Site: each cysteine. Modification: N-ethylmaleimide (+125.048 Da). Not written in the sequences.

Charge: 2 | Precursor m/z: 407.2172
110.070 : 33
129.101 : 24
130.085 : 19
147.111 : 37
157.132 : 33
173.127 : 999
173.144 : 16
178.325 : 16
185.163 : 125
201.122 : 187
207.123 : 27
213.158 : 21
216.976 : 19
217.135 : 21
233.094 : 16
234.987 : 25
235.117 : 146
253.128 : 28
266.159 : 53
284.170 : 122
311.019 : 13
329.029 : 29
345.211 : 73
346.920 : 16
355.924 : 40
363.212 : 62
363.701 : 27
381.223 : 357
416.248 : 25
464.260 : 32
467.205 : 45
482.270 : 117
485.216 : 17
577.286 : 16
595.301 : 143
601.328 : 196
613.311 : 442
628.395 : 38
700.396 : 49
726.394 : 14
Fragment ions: y1 +K = 147.111, y2 +H = 284.170, y3 +P = 381.223, y4 +T = 482.270, y5 +M = 613.311, y6 +L = 726.394, y6++ = 363.701, b2 +SL = 201.122, y1-H2O = 129.101, y1-NH3 = 130.085, y2-H2O = 266.159, y3-H2O = 363.212, y4-H2O = 464.260, y5-H2O = 595.301, a2 = 173.127, internal PH-CO = 207.123, internal MT = 233.094, internal PH = 235.117, internal MTPH = 467.205, imm H = 110.070
Best hit: SLMTPHK
Confidence: 99%
PTMs: none | Molecular formula: C35H60N10O10S | Explained intensity: 78% | Precursor neutral mass: 812.420 Da

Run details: The study's record names Yarrowia lipolytica and Rhodotorula toruloides. Recorded for this sample: strain: IFO0880; material: cells; method: label-free data-dependent acquisition, Orbitrap Fusion Lumos. The digestion used trypsin. The fragments were produced by HCD.